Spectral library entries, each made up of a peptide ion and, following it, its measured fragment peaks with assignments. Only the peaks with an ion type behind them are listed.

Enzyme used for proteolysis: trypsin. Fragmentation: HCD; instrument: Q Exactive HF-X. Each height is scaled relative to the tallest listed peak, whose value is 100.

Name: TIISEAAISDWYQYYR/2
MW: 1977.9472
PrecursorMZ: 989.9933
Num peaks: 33
101.07 8 imm(Q)
136.08 14 imm(Y)
173.13 14 IS-CO internal
175.12 25 y1
187.15 67 a2
199.18 8 II-CO internal
201.13 19 IS internal
215.14 75 b2
217.08 12 SE internal
227.18 12 II internal
288.12 16 SEA internal
312.16 10 ISE-H2O internal
328.23 17 b3
330.17 9 ISE internal
338.19 15 y2
359.16 13 SEAA internal
401.21 7 ISEA internal
501.25 20 y3
526.30 8 b5-H2O
597.33 15 b6-H2O
615.34 9 b6
629.31 19 y4
668.37 28 b7-H2O
686.38 13 b7
792.38 19 y5
978.46 36 y6
1093.49 25 y7
1180.52 100 y8
1293.61 46 y9
1364.64 42 y10
1435.69 29 y11
1564.74 9 y12
1651.76 19 y13
Probability: 99%

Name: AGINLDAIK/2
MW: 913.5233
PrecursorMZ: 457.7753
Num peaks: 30
101.07 9 a2
129.07 12 b2
129.10 9 y1-H2O
130.09 12 y1-NH3
143.12 27 GI-CO internal
147.11 23 y1
157.14 10 AI-CO internal
171.12 7 GI internal
185.13 3 AI internal
200.14 9 IN-CO internal
214.16 3 a3
228.14 19 IN internal
242.15 9 b3
260.20 13 y2
285.16 4 GIN internal
300.16 7 LDA internal
331.24 16 y3
339.17 3 b4-NH3
343.16 8 NLD internal
356.20 4 b4
393.74 3 y7(2+)
413.25 3 y8-H2O(2+)
414.20 25 NLDA internal
446.27 23 y4
559.35 26 y5
567.28 2 b6-NH3
656.37 14 y6-NH3
673.40 100 y6
786.48 11 y7
843.50 22 y8
Probability: 99%

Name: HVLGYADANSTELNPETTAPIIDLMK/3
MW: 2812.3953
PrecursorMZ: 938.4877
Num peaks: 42
102.06 13 imm(E)
110.07 11 imm(H)
136.08 15 imm(Y)
147.11 17 y1
183.15 12 PI-CO internal
199.11 11 PE-CO internal
209.14 16 a2
211.15 11 PI internal
213.16 11 VL internal
227.11 37 PE internal
237.14 29 b2
310.14 13 PET-H2O internal
324.23 12 PII internal
328.16 20 PET internal
439.26 12 PIID internal
500.24 13 PETTA internal
505.74 13 b10-H2O(2+)
506.27 19 y4
514.75 16 b10(2+)
556.27 19 b11-H2O(2+)
570.30 18 b5
620.78 23 b12-H2O(2+)
641.35 20 b6
655.86 26 y12-H2O(2+)
664.87 52 y12(2+)
756.38 17 b7
827.42 24 b8
829.50 100 y7
900.54 37 y8
941.46 25 b9
1001.59 34 y9
1028.49 14 b10
1102.64 37 y10
1111.52 10 b11-H2O
1129.54 11 b11
1231.66 15 y11
1258.58 51 b12
1328.73 99 y12
1371.66 25 b13
1442.77 20 y13
1468.66 11 b14-NH3
1485.71 49 b14
Probability: 99%